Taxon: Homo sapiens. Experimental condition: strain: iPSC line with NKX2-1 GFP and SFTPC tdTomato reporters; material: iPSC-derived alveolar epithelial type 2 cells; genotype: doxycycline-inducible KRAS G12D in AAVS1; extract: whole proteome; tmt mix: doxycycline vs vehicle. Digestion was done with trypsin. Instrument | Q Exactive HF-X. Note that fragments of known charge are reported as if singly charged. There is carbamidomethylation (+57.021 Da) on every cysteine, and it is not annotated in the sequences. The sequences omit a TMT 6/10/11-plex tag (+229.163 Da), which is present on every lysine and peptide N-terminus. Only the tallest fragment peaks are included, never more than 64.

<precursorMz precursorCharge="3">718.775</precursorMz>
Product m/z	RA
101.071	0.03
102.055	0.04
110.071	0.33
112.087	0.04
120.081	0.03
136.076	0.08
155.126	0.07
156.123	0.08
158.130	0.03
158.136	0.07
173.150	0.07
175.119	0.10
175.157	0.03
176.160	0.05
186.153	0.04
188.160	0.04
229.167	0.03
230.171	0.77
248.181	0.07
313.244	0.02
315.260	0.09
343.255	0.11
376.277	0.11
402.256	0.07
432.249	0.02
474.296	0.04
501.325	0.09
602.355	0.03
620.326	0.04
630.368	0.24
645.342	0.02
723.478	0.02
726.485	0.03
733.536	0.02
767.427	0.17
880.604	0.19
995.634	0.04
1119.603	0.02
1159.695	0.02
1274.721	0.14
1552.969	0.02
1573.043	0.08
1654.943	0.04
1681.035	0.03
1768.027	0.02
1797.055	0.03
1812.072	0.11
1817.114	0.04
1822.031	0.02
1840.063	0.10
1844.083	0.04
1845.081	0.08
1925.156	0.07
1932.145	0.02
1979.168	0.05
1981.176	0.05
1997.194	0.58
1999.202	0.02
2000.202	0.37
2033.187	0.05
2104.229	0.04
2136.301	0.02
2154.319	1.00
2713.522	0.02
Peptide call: IMQAKEDFKK
Assignment confidence: 0.99
Theoretical neutral mass: 2153.3054 Da | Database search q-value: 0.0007 | Neutral mass: 2153.303 Da
Annotated peaks: [(2154.32, "precursor"), (230.17, "intact tag"), (880.60, "y3"), (1274.72, "b7"), (343.26, "b1"), (376.28, "y1"), (1812.07, "y9"), (315.26, "a1"), (474.30, "b2"), (995.63, "y4"), (102.06, "Imm-E"), (101.07, "Imm-Q"), (602.36, "b3"), (1681.04, "y8"), (120.08, "Imm-F"), (1552.97, "y7"), (1159.70, "b6"), (733.54, "y2")]